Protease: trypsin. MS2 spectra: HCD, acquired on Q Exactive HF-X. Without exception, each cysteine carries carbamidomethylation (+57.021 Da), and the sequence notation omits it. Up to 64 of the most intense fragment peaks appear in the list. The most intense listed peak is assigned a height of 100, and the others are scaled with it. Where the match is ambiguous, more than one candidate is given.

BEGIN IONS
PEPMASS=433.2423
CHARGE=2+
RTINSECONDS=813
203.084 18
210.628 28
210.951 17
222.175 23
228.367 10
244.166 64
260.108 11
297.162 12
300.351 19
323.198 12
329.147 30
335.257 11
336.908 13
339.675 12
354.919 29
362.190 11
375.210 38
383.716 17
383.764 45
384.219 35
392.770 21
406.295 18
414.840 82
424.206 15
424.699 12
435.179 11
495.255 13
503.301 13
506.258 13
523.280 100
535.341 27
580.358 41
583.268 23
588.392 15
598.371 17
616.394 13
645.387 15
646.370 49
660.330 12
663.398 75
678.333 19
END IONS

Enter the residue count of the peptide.
It has 8 residues.

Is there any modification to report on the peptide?
Yes, as follows: a SILAC label on K8.

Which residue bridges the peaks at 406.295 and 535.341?
Measured gap 129.046 versus residue mass 129.043: a match to glutamate (E).

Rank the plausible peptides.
{"AMQEALAK[+4.0251]": "very strong, 99%"}

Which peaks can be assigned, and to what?
203.084 (b(2)), 222.175 (y(2)), 323.198 (y(6)-H2O(2+)), 329.147 (int(QEA)), 335.257 (y(3)), 406.295 (y(4)), 535.341 (y(5)), 645.387 (y(6)-H2O), 646.370 (y(6)-NH3), 663.398 (y(6))

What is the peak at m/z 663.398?
At m/z 663.398: y(6), corresponding to the last 6 residues (QEALAK), charge 1+.

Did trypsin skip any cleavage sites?
No site was missed.

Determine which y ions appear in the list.
y2, y3, y4, y5 and y6.